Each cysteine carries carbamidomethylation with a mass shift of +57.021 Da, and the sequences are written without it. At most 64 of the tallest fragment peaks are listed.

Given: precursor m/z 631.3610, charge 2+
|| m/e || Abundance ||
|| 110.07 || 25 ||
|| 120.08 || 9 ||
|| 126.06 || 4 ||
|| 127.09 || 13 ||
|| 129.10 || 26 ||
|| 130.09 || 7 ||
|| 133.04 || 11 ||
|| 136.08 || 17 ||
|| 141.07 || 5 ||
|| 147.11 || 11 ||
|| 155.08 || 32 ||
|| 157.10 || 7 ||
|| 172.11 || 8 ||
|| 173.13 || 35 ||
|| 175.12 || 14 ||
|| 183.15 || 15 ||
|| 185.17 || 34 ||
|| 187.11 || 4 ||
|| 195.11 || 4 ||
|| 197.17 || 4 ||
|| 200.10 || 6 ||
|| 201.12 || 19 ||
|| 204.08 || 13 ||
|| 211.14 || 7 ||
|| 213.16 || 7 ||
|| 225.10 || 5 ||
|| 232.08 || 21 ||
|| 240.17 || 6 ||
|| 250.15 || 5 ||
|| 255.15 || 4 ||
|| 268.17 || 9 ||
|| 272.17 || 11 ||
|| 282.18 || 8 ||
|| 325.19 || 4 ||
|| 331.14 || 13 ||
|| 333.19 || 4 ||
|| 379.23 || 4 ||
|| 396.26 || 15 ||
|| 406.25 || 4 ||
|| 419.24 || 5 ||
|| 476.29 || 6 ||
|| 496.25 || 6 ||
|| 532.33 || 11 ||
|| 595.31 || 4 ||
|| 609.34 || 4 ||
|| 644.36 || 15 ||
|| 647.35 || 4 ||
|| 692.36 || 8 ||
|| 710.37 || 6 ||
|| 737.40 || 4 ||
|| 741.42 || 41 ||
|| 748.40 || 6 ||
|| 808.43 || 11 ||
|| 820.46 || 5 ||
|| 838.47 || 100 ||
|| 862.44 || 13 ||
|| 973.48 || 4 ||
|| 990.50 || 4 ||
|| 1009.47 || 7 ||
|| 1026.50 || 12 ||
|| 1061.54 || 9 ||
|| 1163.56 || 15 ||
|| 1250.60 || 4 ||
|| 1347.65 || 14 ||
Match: GVGPLPPPALTDK
Match confidence: very high, 99%
Matched intensity: 31%
Precursor neutral mass: 1260.707 Da
Order not fixed by the main ion series: G1-V2, G3-L5, P8-D12
Peak labels:
a2	129.10
y1-NH3	130.09
y1	147.11
b2	157.10
GPL internal	268.17
PPAL internal	379.23
b5-H2O	406.25
PPPAL internal	476.29
PPALTD internal	595.31
y6	644.36
y7	741.42
y8-H2O	820.46
y8	838.47

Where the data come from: Species in the dataset: Spodoptera frugiperda and Trichoplusia ni. Enzyme used for proteolysis: trypsin. The peak lists were processed by MaxQuant, which moves fragments of known charge to their 1+ m/z.